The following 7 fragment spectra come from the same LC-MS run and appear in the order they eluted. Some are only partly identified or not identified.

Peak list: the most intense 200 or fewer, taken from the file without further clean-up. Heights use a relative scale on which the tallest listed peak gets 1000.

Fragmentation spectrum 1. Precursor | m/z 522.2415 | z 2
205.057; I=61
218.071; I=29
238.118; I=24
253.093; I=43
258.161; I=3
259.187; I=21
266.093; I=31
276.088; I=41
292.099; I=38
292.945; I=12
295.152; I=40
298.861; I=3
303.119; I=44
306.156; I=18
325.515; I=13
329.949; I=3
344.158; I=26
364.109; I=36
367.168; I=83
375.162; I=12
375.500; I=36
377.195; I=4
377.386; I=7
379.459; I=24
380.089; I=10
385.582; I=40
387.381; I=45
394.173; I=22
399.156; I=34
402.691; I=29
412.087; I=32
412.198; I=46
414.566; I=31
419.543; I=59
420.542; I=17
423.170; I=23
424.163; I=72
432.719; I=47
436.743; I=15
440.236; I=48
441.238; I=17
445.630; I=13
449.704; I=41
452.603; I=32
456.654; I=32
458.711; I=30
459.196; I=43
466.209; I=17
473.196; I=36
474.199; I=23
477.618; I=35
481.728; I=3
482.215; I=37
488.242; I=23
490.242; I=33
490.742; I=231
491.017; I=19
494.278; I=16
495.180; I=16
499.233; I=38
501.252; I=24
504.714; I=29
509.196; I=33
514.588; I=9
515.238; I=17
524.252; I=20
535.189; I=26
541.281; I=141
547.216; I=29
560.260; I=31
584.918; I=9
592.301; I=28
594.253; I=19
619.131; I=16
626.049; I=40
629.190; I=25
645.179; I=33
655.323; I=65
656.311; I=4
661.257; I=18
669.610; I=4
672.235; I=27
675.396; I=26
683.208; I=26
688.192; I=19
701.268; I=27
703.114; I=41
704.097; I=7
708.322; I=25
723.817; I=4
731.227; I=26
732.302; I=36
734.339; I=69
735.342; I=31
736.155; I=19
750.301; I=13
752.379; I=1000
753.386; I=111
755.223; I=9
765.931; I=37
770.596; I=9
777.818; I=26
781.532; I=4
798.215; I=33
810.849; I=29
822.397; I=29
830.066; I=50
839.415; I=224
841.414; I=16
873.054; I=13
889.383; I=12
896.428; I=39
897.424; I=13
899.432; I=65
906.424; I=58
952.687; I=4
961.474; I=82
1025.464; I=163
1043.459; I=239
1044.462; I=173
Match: M(ox)GSPNTGAHR
Estimated probability: 99%
Explained intensity: 35%
Protein: MFS transporter, FHS family, L-fucose permease (SAMN05444388_10234, A0A1M6XT79)
Marked peaks: 292.10 (b3), 295.15 (y2-NH3), 344.16 (int NTGA), 440.24 (y4), 441.24 (y4 13C), 490.24 (prec-CH4SO++), 524.25 (y5-NH3), 541.28 (y5), 655.32 (y6), 661.26 (b7), 732.30 (b8), 752.38 (y7), 753.39 (y7 13C), 822.40 (y8-NH3), 839.42 (y8), 896.43 (y9), 897.42 (y9 13C)

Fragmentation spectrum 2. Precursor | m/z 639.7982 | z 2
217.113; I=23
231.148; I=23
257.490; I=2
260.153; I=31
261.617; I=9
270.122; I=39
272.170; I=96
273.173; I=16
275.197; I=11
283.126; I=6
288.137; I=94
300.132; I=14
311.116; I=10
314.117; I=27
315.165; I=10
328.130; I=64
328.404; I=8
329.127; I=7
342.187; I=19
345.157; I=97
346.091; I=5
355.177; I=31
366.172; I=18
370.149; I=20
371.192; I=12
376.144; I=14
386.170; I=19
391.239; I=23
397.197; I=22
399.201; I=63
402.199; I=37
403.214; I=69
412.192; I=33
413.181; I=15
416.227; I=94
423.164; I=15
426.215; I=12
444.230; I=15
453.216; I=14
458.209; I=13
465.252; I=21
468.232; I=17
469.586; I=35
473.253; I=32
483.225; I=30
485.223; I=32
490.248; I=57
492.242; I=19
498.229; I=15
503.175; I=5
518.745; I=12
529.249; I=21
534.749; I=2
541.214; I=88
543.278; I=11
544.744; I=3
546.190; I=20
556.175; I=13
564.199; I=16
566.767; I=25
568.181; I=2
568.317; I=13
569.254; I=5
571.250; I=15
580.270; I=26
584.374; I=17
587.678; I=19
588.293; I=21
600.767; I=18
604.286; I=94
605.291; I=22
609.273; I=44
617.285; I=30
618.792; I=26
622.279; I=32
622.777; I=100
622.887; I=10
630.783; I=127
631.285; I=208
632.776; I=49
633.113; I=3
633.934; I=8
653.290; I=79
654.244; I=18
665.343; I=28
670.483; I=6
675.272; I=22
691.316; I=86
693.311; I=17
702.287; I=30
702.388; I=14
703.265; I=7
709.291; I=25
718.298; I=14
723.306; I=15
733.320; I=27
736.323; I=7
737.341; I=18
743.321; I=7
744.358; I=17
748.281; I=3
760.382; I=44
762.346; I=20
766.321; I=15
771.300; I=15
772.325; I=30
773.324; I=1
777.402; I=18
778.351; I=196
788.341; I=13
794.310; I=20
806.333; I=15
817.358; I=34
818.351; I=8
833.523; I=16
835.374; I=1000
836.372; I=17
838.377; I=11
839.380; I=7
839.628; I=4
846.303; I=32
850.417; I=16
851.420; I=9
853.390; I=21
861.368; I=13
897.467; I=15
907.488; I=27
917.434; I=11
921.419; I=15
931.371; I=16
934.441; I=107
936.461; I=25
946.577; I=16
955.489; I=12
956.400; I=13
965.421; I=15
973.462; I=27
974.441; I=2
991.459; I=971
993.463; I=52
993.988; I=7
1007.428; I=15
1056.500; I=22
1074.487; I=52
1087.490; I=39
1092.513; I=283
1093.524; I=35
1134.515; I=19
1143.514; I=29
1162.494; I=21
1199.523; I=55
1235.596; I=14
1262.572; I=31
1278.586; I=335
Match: WTGVGSSNSMPR
Estimated probability: 99%
Explained intensity: 63%
Protein: TonB-linked outer membrane protein, SusC/RagA family (SAMN05444388_1266, A0A1M5W982)
Marked peaks: 270.12 (b2-H2O), 272.17 (y2), 273.17 (y2 13C), 288.14 (b2), 315.17 (int TGVG), 345.16 (b3), 376.14 (int SSNS), 403.21 (y3), 416.23 (a4), 426.22 (b4-H2O), 444.23 (b4), 490.25 (y4), 604.29 (y5), 605.29 (y5 13C), 630.78 (prec-H2O++), 631.29 (prec-NH3++), 691.32 (y6), 772.33 (b8-NH3), 773.32 (b8-NH3 13C), 778.35 (y7), 817.36 (y8-H2O), 818.35 (y8-NH3), 835.37 (y8), 836.37 (y8 13C), 917.43 (y9-NH3), 934.44 (y9), 973.46 (y10-H2O), 974.44 (y10-NH3), 991.46 (y10), 1007.43 (b10), 1074.49 (y11-H2O), 1092.51 (y11), 1093.52 (y11 13C), 1278.59 (prec)

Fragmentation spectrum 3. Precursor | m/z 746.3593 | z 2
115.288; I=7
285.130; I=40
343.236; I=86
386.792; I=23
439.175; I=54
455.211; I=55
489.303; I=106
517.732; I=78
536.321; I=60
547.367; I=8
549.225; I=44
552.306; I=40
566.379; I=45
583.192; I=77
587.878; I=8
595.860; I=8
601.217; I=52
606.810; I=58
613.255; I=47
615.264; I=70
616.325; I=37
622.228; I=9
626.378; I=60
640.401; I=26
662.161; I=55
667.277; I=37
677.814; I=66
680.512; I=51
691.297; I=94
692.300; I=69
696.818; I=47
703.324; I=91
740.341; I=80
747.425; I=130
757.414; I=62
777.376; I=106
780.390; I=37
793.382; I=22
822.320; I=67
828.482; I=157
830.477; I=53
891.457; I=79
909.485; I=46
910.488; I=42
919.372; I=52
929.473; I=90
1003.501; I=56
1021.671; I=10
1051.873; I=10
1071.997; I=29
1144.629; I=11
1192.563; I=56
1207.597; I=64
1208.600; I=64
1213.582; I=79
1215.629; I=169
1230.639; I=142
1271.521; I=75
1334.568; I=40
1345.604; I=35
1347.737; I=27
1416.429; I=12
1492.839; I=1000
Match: HFYDQMTHSVVK
Estimated probability: 90%
Explained intensity: 15%
Marked peaks: 285.13 (b2), 552.31 (y5-NH3), 615.26 (b10-NH3++), 677.81 (y11++), 691.30 (b5), 692.30 (b5 13C), 822.32 (b6), 929.47 (y8), 1207.60 (y10), 1208.60 (y10 13C), 1345.60 (b11)

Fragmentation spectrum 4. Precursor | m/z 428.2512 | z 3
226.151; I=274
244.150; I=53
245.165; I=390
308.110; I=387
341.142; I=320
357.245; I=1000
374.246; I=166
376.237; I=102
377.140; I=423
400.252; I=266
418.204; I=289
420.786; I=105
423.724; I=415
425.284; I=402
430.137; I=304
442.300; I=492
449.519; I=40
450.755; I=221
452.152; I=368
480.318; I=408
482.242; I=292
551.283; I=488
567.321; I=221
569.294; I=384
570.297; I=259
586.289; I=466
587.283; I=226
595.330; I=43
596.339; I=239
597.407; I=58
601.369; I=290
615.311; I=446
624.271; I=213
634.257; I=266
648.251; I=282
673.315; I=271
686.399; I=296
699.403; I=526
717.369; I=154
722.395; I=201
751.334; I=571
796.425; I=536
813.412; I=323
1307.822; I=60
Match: IKDLNDNILPK
Estimated probability: 90%
Explained intensity: 19%
Protein: Cobalt-zinc-cadmium resistance protein CzcA (SAMN05444388_1218, A0A1M5VXK3)
Marked peaks: 357.25 (y3), 567.32 (b5-NH3), 699.40 (y6), 796.43 (y7-NH3), 813.41 (b7)

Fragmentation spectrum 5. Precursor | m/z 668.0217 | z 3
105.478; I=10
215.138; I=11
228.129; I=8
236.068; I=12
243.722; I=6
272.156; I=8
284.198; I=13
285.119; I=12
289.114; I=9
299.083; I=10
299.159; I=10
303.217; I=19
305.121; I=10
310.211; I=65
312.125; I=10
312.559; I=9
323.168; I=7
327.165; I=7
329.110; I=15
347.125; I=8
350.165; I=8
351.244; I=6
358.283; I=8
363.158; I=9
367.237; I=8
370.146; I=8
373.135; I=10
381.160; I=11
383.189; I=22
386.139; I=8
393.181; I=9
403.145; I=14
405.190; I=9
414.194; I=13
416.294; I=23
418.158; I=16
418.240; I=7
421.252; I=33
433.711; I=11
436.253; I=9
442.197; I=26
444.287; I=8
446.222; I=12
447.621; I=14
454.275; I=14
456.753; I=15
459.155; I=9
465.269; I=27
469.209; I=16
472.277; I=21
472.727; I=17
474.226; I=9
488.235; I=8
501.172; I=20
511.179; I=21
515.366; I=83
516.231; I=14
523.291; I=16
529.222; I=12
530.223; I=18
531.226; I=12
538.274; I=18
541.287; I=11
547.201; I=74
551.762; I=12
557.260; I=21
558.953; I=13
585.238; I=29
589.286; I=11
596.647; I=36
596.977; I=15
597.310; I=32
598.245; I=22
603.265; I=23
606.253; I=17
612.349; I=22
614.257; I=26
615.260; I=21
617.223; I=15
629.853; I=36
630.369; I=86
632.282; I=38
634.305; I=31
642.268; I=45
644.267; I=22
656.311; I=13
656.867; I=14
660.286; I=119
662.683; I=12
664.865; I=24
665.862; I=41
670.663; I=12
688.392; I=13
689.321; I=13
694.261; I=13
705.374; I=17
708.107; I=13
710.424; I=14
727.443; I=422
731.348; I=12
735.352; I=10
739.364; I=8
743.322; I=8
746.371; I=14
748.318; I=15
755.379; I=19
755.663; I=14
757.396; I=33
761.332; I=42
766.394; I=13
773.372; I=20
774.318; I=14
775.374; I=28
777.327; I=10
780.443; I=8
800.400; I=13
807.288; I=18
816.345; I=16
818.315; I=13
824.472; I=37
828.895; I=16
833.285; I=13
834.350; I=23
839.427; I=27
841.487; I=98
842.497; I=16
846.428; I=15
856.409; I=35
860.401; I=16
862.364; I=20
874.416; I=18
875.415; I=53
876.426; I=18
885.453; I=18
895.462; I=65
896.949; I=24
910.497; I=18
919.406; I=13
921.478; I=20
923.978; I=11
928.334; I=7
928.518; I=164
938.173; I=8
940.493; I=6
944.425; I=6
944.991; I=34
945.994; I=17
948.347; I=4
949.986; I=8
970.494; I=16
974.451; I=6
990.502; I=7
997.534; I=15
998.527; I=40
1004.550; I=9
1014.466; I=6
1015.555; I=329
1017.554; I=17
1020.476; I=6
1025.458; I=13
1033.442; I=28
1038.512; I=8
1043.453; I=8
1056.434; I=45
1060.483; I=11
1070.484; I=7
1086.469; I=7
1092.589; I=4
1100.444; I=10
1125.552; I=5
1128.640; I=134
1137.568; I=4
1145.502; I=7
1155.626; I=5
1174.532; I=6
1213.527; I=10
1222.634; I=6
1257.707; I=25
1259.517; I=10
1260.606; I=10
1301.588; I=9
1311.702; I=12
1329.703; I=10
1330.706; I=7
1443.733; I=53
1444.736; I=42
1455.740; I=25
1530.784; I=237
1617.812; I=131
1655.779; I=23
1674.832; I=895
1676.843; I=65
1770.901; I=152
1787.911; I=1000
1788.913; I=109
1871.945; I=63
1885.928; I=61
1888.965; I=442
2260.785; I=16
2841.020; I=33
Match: ITLGSSDAEISSNPDVIKR
Estimated probability: 99%
Explained intensity: 65%
Protein: AMP-dependent synthetase and ligase (Fjoh_4728, A5FAN8)
Marked peaks: 215.14 (b2), 289.11 (int SSN), 303.22 (y2), 310.21 (b3-H2O), 367.24 (b4-H2O), 403.15 (int SDAE), 416.29 (y3), 421.25 (y7++), 454.28 (b5-H2O), 472.28 (b5), 515.37 (y4), 558.95 (y16+++), 596.65 (y17+++), 596.98 (y17+++ 13C), 597.31 (y17+++ 13C2), 664.87 (y12++), 710.42 (y6-NH3), 727.44 (y6), 800.40 (y15-H2O++), 824.47 (y7-NH3), 841.49 (y7), 842.50 (y7 13C), 856.41 (b9-H2O), 874.42 (b9), 885.45 (y17-H2O++), 910.50 (y8-H2O), 928.52 (y8), 944.99 (y18++), 997.53 (y9-H2O), 998.53 (y9-NH3), 1015.56 (y9), 1128.64 (y10), 1311.70 (y12-NH3), 1443.73 (y13), 1444.74 (y13 13C), 1530.78 (y14), 1617.81 (y15), 1674.83 (y16), 1770.90 (y17-NH3), 1787.91 (y17), 1788.91 (y17 13C), 1871.95 (y18-NH3), 1888.97 (y18)

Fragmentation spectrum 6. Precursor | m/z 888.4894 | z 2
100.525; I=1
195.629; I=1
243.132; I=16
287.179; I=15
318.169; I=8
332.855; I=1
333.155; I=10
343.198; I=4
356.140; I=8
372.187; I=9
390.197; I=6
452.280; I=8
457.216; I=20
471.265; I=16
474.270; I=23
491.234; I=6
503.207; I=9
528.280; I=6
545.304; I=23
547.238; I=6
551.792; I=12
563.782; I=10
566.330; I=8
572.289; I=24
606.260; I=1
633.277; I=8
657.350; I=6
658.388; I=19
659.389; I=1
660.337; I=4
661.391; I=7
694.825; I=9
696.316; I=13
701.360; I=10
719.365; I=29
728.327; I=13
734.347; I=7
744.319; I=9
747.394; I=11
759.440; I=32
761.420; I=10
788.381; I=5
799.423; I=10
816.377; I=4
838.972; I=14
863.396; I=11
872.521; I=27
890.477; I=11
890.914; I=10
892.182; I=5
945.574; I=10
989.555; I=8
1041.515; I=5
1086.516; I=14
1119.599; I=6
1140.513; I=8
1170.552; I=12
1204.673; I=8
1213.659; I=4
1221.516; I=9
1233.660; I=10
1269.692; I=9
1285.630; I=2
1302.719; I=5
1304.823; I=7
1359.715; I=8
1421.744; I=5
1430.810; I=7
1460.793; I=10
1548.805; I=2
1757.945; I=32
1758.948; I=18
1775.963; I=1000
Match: VKGADTFNALTIAGVGNK
Estimated probability: 90%
Explained intensity: 70%
Protein: T9SS C-terminal target domain-containing protein (SAMN05444388_104392, A0A1M5N246)
Marked peaks: 471.27 (b5), 474.27 (y5), 528.28 (y6-NH3), 545.30 (y6), 658.39 (y7), 659.39 (y7 13C), 701.36 (b7-H2O), 719.37 (b7), 759.44 (y8), 816.38 (b8-NH3), 872.52 (y9), 1204.67 (y12), 1213.66 (b12-H2O), 1302.72 (b13), 1359.72 (b14), 1548.81 (y16), 1775.96 (prec)

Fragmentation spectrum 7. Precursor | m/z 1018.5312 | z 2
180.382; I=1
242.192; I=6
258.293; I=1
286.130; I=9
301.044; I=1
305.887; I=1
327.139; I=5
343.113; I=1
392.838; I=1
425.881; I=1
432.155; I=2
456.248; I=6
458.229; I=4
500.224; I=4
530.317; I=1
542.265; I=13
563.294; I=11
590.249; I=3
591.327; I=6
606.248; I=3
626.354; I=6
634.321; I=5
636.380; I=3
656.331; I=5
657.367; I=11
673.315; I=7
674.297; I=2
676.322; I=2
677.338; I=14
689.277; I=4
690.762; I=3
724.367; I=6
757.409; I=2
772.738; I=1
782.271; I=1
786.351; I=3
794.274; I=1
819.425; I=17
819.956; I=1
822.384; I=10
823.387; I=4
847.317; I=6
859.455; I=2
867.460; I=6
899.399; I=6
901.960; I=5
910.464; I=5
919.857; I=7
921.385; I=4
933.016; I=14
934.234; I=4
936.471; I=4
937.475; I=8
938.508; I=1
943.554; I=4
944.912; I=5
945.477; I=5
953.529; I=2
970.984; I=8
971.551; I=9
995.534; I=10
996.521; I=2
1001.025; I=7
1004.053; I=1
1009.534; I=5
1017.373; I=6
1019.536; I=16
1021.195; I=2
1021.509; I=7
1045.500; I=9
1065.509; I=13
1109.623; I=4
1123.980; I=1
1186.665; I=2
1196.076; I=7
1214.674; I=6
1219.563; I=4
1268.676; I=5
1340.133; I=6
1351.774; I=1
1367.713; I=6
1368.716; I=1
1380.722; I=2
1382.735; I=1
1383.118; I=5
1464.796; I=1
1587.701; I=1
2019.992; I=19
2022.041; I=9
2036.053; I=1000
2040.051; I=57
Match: GDIIKETTLEIFNTQDAK
Estimated probability: 60%
Marked peaks: 676.32 (y6), 757.41 (b7), 819.43 (y14++), 867.46 (y15-NH3++), 936.47 (y8), 945.48 (b17++), 953.53 (b9-H2O), 971.55 (b9), 1009.53 (prec-H2O++), 1065.51 (y9), 1380.72 (y12), 2036.05 (prec)

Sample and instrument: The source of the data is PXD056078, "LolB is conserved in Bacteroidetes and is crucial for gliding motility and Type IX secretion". The biological source of the sample is Flavobacterium johnsoniae. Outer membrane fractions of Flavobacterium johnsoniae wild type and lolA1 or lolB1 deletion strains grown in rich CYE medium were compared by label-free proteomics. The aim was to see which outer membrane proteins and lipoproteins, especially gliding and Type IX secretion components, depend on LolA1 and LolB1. The proteins were cleaved with trypsin. Spectrometer: timsTOF Pro.